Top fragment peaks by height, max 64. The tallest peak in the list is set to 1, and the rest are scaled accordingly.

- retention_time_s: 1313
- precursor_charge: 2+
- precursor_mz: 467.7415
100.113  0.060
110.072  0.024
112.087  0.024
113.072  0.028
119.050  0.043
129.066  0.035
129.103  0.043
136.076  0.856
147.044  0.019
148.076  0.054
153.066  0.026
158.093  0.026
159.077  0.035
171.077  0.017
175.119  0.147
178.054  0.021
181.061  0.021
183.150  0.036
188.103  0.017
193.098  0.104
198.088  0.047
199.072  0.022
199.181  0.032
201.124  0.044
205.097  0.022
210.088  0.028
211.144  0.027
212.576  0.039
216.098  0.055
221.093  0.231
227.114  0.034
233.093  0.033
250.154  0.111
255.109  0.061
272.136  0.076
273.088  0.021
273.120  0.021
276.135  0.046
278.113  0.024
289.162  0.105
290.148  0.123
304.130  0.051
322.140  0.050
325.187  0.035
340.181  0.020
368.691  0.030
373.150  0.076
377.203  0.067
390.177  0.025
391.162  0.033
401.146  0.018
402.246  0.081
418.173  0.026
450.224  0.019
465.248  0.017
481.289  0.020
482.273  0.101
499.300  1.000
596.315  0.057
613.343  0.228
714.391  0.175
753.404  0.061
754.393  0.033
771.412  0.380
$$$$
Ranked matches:
* YGTNPLNR, 0.99
Molecular formula: C40H63N13O13
Monoisotopic mass: 933.4668 Da
Precursor error: +1.7 ppm
Intensity explained: 79%
Bond coverage: 7 of 7
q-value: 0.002
Protein match: Histone deacetylase 4 (HDAC4, P56524)
Location: 723-730
Protein's organism: Homo sapiens
Fragment ions:
y1 175.12
y2 289.16
y3 402.25
y4 499.30
y4++ 250.15
y5 613.34
y6 714.39
y7 771.41
b2 221.09
b3 322.14
y1-NH3 158.09
y2-NH3 272.14
y4-H2O 481.29
y4-NH3 482.27
y5-NH3 596.32
y7-H2O 753.40
y7-H2O++ 377.20
b3-H2O 304.13
b4-H2O 418.17
a2 193.10
internal GT 159.08
internal PL-CO 183.15
internal TN-CO 188.10
internal TN-H2O 198.09
internal PL 211.14
internal TN 216.10
internal GTN-H2O 255.11
internal GTN 273.12
internal NPL 325.19
imm(R-NH3) 112.09
imm(Y) 136.08

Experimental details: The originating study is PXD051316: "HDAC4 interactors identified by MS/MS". The sample was taken from Homo sapiens. Sample conditions: strain: SK-LMS-1; material: cell lysate; genotype: HDAC4-GFP expression; treatment: HDAC4-GFP pull-down (GFP-Trap beads); extract: immunoprecipitate, in-gel trypsin digest; method: nano LC-MS/MS, Top20 data-dependent acquisition. The peptides result from digestion with trypsin. MS2 fragmentation method: HCD.